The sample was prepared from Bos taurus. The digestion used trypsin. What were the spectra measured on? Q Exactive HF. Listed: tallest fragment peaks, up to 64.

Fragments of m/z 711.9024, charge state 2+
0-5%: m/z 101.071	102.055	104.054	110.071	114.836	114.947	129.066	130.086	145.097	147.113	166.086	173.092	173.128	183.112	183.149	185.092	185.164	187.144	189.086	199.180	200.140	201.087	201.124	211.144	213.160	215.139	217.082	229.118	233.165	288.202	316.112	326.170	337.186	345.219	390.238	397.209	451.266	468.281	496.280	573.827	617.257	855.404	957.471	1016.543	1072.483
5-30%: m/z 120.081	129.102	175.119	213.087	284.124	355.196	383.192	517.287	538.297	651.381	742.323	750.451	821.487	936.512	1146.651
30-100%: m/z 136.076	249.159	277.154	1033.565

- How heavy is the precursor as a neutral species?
  Mass (neutral) 1421.790 Da, computed as (m/z − 1.00728) × 2.

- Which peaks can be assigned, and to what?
  175.119,y(1)
288.202,y(2)
451.266,y(3)
538.297,y(4)
651.381,y(5)
750.451,y(6)
821.487,y(7)
936.512,y(8)
1033.565,y(9)
517.287,y(9)++
1146.651,y(10)
573.827,y(10)++
277.154,b(2)
390.238,b(3)
1016.543,y(9)-NH3
249.159,a(2)
173.128,int. IS-CO
183.112,int. IS-H2O
183.149,int. LP-CO
185.092,int. PD-CO
185.164,int. VI-CO
201.124,int. IS
211.144,int. LP
213.087,int. PD
213.160,int. VI
284.124,int. PDA
326.170,int. LPD
383.192,int. PDAV
397.209,int. LPDA
496.280,int. PDAVI
136.076,Y immonium

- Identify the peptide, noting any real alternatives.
  YLLPDAVISYIR (confidence 99%)

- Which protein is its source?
  Nicotinamide-nucleotide adenylyltransferase (A0A3Q1MVV1), residues 241 to 252 (other genes whose proteins hold it: 2).